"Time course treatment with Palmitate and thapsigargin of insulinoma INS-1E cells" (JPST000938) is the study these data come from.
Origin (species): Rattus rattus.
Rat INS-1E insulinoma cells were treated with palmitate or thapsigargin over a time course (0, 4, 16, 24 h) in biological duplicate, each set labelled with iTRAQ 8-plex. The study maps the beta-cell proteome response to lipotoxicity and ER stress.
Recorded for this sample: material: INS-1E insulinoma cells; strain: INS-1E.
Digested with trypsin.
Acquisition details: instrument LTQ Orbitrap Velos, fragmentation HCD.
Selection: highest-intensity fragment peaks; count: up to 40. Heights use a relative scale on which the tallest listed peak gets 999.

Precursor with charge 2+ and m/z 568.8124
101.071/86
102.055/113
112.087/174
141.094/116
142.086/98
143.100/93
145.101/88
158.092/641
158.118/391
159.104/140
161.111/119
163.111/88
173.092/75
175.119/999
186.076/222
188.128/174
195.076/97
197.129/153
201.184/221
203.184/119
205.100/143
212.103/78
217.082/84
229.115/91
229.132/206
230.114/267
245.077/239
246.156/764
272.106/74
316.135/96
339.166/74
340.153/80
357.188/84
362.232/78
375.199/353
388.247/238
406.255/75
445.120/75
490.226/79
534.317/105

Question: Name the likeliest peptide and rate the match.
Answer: {"[+304.2054]-TQLDEAR": "confident, 99%"}

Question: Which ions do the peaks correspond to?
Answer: 175.119 = y(1), 246.156 = y(2), 158.092 = y(1)-NH3, 375.199 = y(3), 245.077 = DE internal, 229.132 = y(2)-NH3, 112.087 = immonium R-NH3, 102.055 = immonium E, 534.317 = b(2), 229.115 = LD internal, 101.071 = immonium Q, 217.082 = DE-CO internal, 357.188 = y(3)-H2O, 490.226 = y(4)